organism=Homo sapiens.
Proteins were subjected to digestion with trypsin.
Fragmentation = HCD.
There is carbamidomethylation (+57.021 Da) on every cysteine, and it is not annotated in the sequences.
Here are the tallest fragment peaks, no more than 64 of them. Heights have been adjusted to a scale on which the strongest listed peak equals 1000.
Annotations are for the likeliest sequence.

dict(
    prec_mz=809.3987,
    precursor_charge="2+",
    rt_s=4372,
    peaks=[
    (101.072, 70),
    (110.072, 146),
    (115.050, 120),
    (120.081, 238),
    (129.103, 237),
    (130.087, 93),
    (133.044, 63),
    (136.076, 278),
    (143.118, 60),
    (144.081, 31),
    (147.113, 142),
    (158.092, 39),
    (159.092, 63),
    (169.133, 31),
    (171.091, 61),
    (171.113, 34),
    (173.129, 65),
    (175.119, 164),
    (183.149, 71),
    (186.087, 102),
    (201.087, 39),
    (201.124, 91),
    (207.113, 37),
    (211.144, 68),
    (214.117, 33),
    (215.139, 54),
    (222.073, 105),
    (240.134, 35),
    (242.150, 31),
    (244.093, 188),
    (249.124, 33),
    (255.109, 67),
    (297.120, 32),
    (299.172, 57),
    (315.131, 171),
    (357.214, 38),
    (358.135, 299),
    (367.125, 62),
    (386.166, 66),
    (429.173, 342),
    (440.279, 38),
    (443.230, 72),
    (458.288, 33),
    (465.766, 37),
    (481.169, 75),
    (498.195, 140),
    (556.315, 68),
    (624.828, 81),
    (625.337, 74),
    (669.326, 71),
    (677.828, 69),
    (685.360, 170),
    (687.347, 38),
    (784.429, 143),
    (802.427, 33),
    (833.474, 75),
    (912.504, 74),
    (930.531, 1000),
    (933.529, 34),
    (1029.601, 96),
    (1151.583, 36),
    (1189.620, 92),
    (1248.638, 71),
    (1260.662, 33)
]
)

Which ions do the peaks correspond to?
m/z 147.11: y1+
m/z 833.47: y7+
m/z 930.53: y8+
m/z 465.77: y8++
m/z 1029.60: y9+
m/z 1189.62: y10+
m/z 1260.66: y11+
m/z 115.05: b1+
m/z 244.09: b2+
m/z 358.14: b3+
m/z 429.17: b4+
m/z 129.10: y1-H2O+
m/z 130.09: y1-NH3+
m/z 357.21: y3-H2O+
m/z 158.09: NA-CO internal
m/z 186.09: NA internal
m/z 215.14: TI internal
m/z 249.12: FT internal
m/z 297.12: ENA-H2O internal
m/z 315.13: ENA internal
m/z 443.23: PPFT internal
m/z 556.32: PPFTI internal
m/z 685.36: PPFTIE internal
m/z 120.08: imm. F
m/z 133.04: imm. C(cam)

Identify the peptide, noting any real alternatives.
  (carb)-AENACVPPFTIEVK (prob. 99%)

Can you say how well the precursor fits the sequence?
Error in ppm: -2.5 (calculated m/z 809.4007).